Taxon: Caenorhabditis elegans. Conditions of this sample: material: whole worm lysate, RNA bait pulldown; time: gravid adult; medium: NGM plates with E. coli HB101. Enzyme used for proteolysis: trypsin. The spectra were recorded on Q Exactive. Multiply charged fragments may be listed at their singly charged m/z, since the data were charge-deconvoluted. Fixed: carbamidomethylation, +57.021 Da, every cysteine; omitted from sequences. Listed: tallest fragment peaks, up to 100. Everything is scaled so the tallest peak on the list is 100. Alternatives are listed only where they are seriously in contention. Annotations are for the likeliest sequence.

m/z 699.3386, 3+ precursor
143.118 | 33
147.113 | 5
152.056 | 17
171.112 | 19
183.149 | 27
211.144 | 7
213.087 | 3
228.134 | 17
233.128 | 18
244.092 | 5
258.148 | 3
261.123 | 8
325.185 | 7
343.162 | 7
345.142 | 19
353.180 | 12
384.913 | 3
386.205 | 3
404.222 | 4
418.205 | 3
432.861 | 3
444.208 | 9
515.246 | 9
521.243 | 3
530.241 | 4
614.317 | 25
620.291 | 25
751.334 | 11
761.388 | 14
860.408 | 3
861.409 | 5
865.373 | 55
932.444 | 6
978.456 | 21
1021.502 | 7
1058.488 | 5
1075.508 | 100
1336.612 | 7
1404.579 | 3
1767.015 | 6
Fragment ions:
143.118,a2
147.113,y1
171.112,b2
183.149,int(PL-CO)
211.144,int(PL)
228.134,int(QV)
233.128,int(PY-CO)
244.092,int(DQ)
258.148,y2-NH3
261.123,int(PY)
325.185,int(PLN)
343.162,int(DQV)
345.142,int(TDQ)
386.205,y3-H2O
444.208,int(VTDQ)
515.246,b5
614.317,b6
620.291,y5
751.334,y6
761.388,b7
865.373,y7
978.456,y8
1021.502,b9
1058.488,y9-NH3
1075.508,y9
Top hit: AVTDQVFPYPLNMTDEQK
Confidence: high, 99%
Modifications: none
Chemical formula: C93H142N22O31S
Share of listed intensity explained: 85%
Protein: Very long-chain specific acyl-CoA dehydrogenase, mitochondrial (acdh-12, Q19057)
Organism: Caenorhabditis elegans
Observed mass: 2094.994 Da
Residues whose order the peaks leave open: A1-V2, T3-Q5, P8-Y9, T14-Q17